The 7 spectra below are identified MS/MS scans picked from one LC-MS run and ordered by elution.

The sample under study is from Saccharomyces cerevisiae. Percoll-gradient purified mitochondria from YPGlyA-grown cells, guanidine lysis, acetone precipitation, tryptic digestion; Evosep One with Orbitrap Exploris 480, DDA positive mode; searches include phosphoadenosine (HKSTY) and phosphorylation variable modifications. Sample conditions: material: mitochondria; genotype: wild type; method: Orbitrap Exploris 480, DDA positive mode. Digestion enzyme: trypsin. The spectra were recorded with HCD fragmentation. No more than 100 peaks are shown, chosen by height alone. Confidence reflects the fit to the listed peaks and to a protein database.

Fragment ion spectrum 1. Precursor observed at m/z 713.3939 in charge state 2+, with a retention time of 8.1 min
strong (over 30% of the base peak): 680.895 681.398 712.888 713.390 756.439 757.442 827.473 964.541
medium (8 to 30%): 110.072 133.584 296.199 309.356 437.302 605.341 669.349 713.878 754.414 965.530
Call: LSIM[+15.9949]HAPSARPTK picked at isotope +1
Confidence: probable
Fragment matches:
- immonium H, 110.072
- b(3)-H2O, 296.199
- b(6)-CH4SO, 605.341
- b(6), 669.349
- precursor(2+), 712.888
- precursor(2+) iso1, 713.390
- y(7), 756.439
- y(7) iso1, 757.442
- y(8), 827.473
- y(9), 964.541

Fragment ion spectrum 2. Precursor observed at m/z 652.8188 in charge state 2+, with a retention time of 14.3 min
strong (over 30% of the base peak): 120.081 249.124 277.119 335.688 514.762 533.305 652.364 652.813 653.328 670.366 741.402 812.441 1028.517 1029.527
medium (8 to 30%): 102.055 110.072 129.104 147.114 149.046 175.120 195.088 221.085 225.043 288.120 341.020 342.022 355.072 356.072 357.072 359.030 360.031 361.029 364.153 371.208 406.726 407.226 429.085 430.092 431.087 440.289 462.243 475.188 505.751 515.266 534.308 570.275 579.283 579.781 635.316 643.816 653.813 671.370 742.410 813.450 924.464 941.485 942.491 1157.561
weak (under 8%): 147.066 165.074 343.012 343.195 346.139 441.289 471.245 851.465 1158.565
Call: FESEAAHGTVTR
Confidence: confident
Fragment matches:
- immonium E, 102.055
- immonium H, 110.072
- immonium F, 120.081
- y(1), 175.120
- internal-HG, 195.088
- a(2), 249.124
- b(2), 277.119
- internal-SEA, 288.120
- y(6)(2+), 335.688
- b(3)-H2O, 346.139
- b(3), 364.153
- y(7)(2+), 371.208
- y(8)(2+), 406.726
- y(8)(2+) iso1, 407.226
- y(9)-H2O(2+), 462.243
- y(9)(2+), 471.245
- b(4)-H2O, 475.188
- y(10)-H2O(2+), 505.751
- y(10)(2+), 514.762
- y(10)(2+) iso1, 515.266
- y(5), 533.305
- y(5) iso1, 534.308
- y(11)-H2O(2+), 570.275
- y(11)(2+), 579.283
- y(11)(2+) iso1, 579.781
- precursor-H2O(2+), 643.816
- y(6), 670.366
- y(6) iso1, 671.370
- y(7), 741.402
- y(7) iso1, 742.410
- y(8), 812.441
- y(8) iso1, 813.450
- y(9)-NH3, 924.464
- y(9), 941.485
- y(9) iso1, 942.491
- y(10), 1028.517
- y(10) iso1, 1029.527
- y(11), 1157.561
- y(11) iso1, 1158.565

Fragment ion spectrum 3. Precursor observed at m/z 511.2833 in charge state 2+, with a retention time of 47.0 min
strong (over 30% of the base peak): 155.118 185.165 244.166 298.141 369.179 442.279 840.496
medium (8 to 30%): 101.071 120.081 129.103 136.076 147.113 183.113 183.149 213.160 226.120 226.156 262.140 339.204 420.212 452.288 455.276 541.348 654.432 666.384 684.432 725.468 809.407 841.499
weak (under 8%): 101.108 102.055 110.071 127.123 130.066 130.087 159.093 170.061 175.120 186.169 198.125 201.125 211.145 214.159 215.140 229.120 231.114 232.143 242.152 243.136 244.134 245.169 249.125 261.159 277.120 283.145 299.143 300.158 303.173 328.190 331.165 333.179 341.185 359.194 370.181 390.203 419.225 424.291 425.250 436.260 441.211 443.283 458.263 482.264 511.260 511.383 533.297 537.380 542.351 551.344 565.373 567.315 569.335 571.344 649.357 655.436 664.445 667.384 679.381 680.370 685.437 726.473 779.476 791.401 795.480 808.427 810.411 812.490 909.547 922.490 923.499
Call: VIEFLSAN[+0.9840]K
Confidence: confident
Fragment matches:
- immonium K, 101.108
- immonium E, 102.055
- immonium F, 120.081
- y(1)-H2O, 129.103
- y(1)-NH3, 130.087
- y(1), 147.113
- a(2), 185.165
- a(2) iso1, 186.169
- b(2), 213.160
- y(2), 262.140
- y(3), 333.179
- y(4), 420.212
- y(5), 533.297
- y(6), 680.370
- y(7)-H2O, 791.401
- y(7), 809.407
- y(7) iso1, 810.411
- y(8), 922.490
- y(8) iso1, 923.499

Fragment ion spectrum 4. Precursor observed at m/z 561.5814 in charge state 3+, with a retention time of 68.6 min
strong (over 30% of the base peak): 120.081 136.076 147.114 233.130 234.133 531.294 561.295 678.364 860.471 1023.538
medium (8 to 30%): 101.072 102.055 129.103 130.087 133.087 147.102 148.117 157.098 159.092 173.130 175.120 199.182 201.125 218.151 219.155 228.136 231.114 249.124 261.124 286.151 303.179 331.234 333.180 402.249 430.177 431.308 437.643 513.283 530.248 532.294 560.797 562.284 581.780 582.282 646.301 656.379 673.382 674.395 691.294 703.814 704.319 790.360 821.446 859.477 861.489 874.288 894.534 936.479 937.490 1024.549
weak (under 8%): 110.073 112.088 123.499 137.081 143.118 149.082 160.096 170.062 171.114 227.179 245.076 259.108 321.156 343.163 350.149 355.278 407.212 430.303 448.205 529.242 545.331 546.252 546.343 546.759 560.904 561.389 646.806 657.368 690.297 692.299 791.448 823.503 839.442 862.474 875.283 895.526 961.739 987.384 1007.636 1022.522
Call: EFDEAYDLFEVQR and a sodium ion in place of a proton (+21.982 Da), position not fixed by the fragments
Confidence: probable
Fragment matches:
- immonium Q, 101.072
- a(1), 102.055
- immonium R-NH3, 112.088
- immonium F, 120.081
- immonium Y, 136.076
- immonium Y iso1, 137.081
- y(1), 175.120
- a(2), 249.124
- b(2)-H2O, 259.108
- y(2)-NH3, 286.151
- y(2), 303.179
- y(3), 402.249
- y(4)-H2O, 513.283
- y(4), 531.294
- y(4) iso1, 532.294
- y(8)(2+), 546.252
- y(8)(2+) iso1, 546.759
- y(9)(2+), 581.780
- y(9)(2+) iso1, 582.282
- y(10)(2+), 646.301
- y(10)(2+) iso1, 646.806
- y(5), 678.364
- y(11)(2+), 703.814
- y(11)(2+) iso1, 704.319
- y(6), 791.448
- b(7)-H2O, 874.288
- b(8)-H2O, 987.384

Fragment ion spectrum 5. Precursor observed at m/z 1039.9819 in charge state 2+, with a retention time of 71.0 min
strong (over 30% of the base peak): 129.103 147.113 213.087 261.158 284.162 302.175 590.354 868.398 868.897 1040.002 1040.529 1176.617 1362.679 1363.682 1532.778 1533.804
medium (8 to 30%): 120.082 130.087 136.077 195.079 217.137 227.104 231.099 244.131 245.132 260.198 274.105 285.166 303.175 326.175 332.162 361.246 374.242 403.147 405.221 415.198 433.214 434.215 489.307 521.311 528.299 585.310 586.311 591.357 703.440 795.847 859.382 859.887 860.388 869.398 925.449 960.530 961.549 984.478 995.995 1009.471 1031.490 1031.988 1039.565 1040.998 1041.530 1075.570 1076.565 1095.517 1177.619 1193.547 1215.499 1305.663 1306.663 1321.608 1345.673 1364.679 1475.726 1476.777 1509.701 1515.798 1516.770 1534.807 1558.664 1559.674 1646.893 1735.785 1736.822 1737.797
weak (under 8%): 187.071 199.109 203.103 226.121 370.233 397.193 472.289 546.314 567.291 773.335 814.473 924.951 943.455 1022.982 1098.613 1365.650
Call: ETLPESTSLDSFNDFLNK and a sodium ion in place of a proton (+21.982 Da), position not fixed by the fragments
Confidence: probable
Fragment matches:
- immonium F, 120.082
- y(1)-H2O, 129.103
- y(1)-NH3, 130.087
- y(1), 147.113
- a(2), 203.103
- b(2)-H2O, 213.087
- b(2), 231.099
- y(2)-NH3, 244.131
- y(2), 261.158
- internal-TSL-H2O, 284.162
- internal-TSL-H2O iso1, 285.166
- internal-TSL, 302.175
- b(3)-H2O, 326.175
- y(3), 374.242
- y(4), 521.311
- y(15)-H2O(2+), 859.382
- y(15)-NH3(2+), 859.887
- y(15)-NH3(2+) iso1, 860.388
- y(15)(2+), 868.398
- y(15)(2+) iso1, 868.897
- y(15)(2+) iso2, 869.398
- y(16)(2+), 924.951
- y(8), 984.478
- y(11), 1321.608
- y(13), 1509.701
- b(14), 1558.664
- b(14) iso1, 1559.674
- y(15), 1735.785

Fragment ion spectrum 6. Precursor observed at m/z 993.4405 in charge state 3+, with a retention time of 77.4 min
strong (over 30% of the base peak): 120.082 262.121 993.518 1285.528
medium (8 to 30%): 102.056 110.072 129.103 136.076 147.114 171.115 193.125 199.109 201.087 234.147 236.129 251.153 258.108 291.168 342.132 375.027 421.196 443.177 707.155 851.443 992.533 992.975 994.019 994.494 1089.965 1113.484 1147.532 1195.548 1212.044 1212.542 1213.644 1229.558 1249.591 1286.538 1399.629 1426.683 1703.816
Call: TPEDLMLNWDDLHLGN[+0.9840]DAEYASADGSK
Confidence: probable
Fragment matches:
- immonium E, 102.056
- immonium H, 110.072
- y(1)-H2O, 129.103
- immonium Y, 136.076
- y(1), 147.114
- a(2), 171.115
- b(2), 199.109
- internal-AE, 201.087
- y(2), 234.147
- internal-LH, 251.153
- y(3), 291.168
- internal-PED, 342.132
- b(4), 443.177
- y(20)(2+), 1089.965
- y(11), 1113.484
- y(22)(2+), 1212.044
- y(22)(2+) iso1, 1212.542
- y(13), 1285.528
- y(13) iso1, 1286.538

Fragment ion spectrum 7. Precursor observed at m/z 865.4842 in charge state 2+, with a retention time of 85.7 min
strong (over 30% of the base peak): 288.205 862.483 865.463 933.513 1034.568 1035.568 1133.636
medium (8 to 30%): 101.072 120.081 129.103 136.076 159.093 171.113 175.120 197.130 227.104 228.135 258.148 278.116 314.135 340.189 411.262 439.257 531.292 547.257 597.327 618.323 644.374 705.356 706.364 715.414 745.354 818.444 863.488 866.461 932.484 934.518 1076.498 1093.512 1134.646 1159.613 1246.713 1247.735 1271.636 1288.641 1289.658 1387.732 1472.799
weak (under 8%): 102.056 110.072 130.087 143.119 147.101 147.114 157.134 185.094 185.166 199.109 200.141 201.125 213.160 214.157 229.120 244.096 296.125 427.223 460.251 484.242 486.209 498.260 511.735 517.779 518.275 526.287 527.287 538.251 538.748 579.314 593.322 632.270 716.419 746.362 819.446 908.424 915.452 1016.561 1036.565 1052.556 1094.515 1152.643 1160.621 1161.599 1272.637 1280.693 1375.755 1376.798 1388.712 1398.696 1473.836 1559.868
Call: VASPELVTAFAIAGDLR
Confidence: confident
Fragment matches:
- immonium E, 102.056
- immonium F, 120.081
- a(2), 143.119
- b(2), 171.113
- y(1), 175.120
- internal-SP, 185.094
- internal-LV-CO, 185.166
- internal-PE-CO, 199.109
- internal-VT, 201.125
- internal-LV, 213.160
- internal-PE, 227.104
- internal-DL, 229.120
- internal-AGD, 244.096
- b(3), 258.148
- y(2), 288.205
- internal-SPE-H2O, 296.125
- internal-SPE, 314.135
- internal-PEL, 340.189
- internal-SPEL, 427.223
- internal-PELV, 439.257
- y(4), 460.251
- b(5), 484.242
- y(10)(2+), 517.779
- y(5), 531.292
- b(6)-H2O, 579.314
- b(6), 597.327
- y(6), 644.374
- y(7), 715.414
- y(7) iso1, 716.419
- y(8), 862.483
- y(8) iso1, 863.488
- y(9), 933.513
- y(9) iso1, 934.518
- y(10)-H2O, 1016.561
- y(10), 1034.568
- y(10) iso1, 1035.568
- y(10) iso2, 1036.565
- y(11), 1133.636
- y(11) iso1, 1134.646
- y(12), 1246.713
- y(13), 1375.755
- y(14), 1472.799
- y(15), 1559.868